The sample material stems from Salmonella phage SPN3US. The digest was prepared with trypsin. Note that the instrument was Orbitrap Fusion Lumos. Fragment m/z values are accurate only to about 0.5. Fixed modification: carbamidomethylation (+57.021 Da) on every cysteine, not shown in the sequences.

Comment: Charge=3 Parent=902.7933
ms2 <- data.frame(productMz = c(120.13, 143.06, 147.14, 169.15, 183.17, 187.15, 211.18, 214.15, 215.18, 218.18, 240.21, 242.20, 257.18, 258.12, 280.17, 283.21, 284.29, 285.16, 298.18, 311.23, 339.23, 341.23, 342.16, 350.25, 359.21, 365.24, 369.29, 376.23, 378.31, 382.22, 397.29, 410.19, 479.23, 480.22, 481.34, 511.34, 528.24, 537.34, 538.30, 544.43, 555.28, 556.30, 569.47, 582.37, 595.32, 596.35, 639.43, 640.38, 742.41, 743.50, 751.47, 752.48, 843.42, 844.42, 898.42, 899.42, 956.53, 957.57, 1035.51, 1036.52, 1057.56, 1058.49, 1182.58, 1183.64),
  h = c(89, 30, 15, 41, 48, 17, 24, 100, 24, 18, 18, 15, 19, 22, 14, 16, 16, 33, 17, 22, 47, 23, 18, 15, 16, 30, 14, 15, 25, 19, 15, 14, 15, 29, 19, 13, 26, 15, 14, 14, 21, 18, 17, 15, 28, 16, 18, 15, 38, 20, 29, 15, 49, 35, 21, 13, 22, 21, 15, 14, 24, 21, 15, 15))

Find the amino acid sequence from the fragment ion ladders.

The precursor at m/z 902.7933, charge 3+, has a neutral mass of 2705.358 Da.

y-ion series, C-terminus onward, starting at 19.018 (water plus a proton):
y1 147.14: +128.12 = K/Q
y2 218.18: +71.04 = A
y3 365.24: +147.06 = F
y4 480.22: +114.98 = D
y5 595.32: +115.10 = D
y6 742.41: +147.09 = F
y7 843.42: +101.01 = T
y8 956.53: +113.11 = L/I
y9 1057.56: +101.03 = T
Delta mass, final y ion to intact peptide (MH+): 1648.81 = an unresolved gap

b-ion series, N-terminus onward, starting at 1.007 (a proton):
b2 143.06: +142.05 = tentatively A + A
b3 214.15: +71.09 = A
b4 285.16: +71.01 = A
b5 382.22: +97.06 = P
b7 582.37: +200.15 = a gap that could be A + E, or L/I + S, or T + V
b8 639.43: +57.06 = G
b(n) 1035.51: +396.08 = an unresolved gap
b(n) 1182.58: +147.07 = F

Given the precursor mass, the b ion at 1182.58 and the y ion at 1057.56 break bonds that are 467.23 apart: an unresolved gap

From these steps alone: <142.05>AAP<200.15>G<396.08>F<467.23>TLTFDDFA(K/Q). Read L as L or I.

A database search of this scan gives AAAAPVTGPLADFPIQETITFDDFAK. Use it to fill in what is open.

Gap 142.05 -> AA (142.074)
Gap 200.15 -> VT (200.116)
Gap 396.08 -> PLAD (396.201)
Gap 467.23 -> PIQE (467.238)
The whole peptide comes to 2705.359 Da, against 2705.358 measured.

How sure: confident
Matched peaks:
b3	214.15
immonium F	120.13
y7	843.42
y3++	183.17
y6	742.41
b4	285.16
y3	365.24
b2	143.06
y4	480.22
y5	595.32
y9	1057.56
y8	956.53
y6 iso1	743.50
a4	257.18
b5	382.22
y2	218.18
b8	639.43
y5++	298.18
y1	147.14
b12	1035.51
b7	582.37
b13	1182.58